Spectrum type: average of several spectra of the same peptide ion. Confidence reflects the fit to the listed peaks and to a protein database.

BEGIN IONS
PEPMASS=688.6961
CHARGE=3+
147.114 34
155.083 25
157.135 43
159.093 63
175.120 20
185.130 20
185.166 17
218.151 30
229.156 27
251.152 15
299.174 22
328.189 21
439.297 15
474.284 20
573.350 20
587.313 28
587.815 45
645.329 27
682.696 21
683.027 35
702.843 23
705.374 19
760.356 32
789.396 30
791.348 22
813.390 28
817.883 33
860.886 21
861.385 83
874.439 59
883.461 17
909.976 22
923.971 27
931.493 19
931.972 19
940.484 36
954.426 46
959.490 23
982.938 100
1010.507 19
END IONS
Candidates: {"ALNLQDKQAIVAEVSEVAK and a potassium ion in place of a proton (+37.956 Da), position not fixed by the fragments": 0.90}
Organism: Escherichia coli
Assignments:
y1+ 147.114
y2+ 218.151
y16++ 883.461
y17++ 940.484
b2+ 185.130
b3+ 299.174
b16++ 874.439
b17++ 923.971
b18++ 959.490
y17-NH3++ 931.972
a2+ 157.135
prec-H2O+++ 682.696
prec-NH3+++ 683.027

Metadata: The sample is from Escherichia coli. MS/MS fragmentation: HCD.